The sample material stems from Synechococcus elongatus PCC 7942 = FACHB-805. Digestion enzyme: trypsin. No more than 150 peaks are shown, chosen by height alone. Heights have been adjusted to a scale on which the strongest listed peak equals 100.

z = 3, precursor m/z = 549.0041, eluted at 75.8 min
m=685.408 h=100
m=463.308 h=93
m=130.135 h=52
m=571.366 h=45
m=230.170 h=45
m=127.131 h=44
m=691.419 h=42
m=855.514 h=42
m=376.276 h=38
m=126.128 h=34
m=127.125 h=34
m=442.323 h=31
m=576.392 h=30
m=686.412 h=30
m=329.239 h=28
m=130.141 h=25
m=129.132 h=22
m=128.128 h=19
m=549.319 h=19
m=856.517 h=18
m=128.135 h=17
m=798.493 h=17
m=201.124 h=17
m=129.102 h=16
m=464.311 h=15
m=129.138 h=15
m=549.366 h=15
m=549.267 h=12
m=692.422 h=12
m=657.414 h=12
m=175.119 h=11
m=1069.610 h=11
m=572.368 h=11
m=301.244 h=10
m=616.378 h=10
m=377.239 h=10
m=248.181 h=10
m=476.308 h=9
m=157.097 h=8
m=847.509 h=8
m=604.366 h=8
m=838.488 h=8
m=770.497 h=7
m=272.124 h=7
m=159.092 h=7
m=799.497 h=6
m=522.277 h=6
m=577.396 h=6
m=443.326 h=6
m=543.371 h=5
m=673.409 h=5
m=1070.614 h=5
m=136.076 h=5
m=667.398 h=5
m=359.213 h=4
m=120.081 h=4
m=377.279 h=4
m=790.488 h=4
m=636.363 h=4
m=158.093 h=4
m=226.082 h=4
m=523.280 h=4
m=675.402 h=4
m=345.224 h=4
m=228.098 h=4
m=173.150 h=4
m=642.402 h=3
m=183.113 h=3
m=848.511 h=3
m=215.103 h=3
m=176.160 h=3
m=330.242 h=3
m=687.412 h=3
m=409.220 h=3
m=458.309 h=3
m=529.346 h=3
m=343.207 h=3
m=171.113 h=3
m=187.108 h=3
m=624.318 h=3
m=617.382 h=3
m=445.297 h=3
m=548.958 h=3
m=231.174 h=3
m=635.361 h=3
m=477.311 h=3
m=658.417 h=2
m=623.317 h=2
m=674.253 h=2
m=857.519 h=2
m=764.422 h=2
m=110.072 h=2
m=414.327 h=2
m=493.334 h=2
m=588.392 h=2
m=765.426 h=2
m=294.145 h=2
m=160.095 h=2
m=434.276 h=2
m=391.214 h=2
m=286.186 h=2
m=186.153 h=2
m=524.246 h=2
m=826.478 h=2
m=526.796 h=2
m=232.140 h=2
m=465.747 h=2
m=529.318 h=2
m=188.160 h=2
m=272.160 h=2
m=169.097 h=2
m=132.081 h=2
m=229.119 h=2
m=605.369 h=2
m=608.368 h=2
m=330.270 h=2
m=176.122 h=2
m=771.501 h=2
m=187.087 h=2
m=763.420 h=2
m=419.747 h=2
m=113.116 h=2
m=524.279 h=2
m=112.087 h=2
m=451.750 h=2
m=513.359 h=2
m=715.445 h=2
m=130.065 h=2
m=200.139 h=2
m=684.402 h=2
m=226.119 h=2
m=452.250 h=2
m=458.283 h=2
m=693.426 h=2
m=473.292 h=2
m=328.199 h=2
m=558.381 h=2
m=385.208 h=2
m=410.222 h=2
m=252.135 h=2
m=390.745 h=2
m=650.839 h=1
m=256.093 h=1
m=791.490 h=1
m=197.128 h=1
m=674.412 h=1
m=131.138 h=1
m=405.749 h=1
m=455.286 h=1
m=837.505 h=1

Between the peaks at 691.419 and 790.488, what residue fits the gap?
Subtraction gives 99.069, which matches the residue mass of valine (V) (99.068).

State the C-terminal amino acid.
Lysine (K).

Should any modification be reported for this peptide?
Yes, modified as follows: a TMT 6/10/11-plex tag on the N-terminus and a TMT 6/10/11-plex tag on K11.

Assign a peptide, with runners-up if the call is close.
(tmt)-VLENLGVDLSK(tmt)
Chance of being right: 0.99

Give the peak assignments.
mz,ion
685.41,b4+
463.31,y2+
130.14,reporter ion
571.37,b3+
230.17,intact tag
127.13,reporter ion
691.42,y4+
855.51,b6+
376.28,y1+
126.13,reporter ion
127.13,reporter ion
442.32,b2+
576.39,y3+
686.41,b4+ 13C
329.24,b1+
130.14,reporter ion
129.13,reporter ion
128.13,reporter ion
856.52,b6+ 13C
128.14,reporter ion
798.49,b5+
201.12,int LS
129.10,int GV-CO
464.31,y2+ 13C
129.14,reporter ion
692.42,y4+ 13C
657.41,a4+
1069.61,b8+
572.37,b3+ 13C
301.24,a1+
157.10,int GV
847.51,y6+
838.49,b6-NH3+
770.50,a5+
272.12,int GVD
799.50,b5+ 13C
577.40,y3+ 13C
443.33,b2+ 13C
543.37,a3+
673.41,y4-H2O+
1070.61,b8+ 13C
667.40,b4-H2O+
377.28,y1+ 13C
790.49,y5+
183.11,int LS-H2O
848.51,y6+ 13C
215.10,int VD
330.24,b1+ 13C
687.41,b4+ 13C2
171.11,int LG
187.11,int VD-CO
445.30,y2-H2O+
231.17,intact tag 13C
658.42,a4+ 13C
857.52,b6+ 13C2
414.33,a2+
229.12,int DL
771.50,a5+ 13C
693.43,y4+ 13C2
558.38,y3-H2O+
385.21,int LGVD
791.49,y5+ 13C
674.41,y4-H2O+ 13C
131.14,reporter ion
837.51,b6-H2O+

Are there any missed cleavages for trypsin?
Count: 0.

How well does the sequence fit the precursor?
Taking 549.0027 as the calculated m/z, the error equals +2.5 ppm.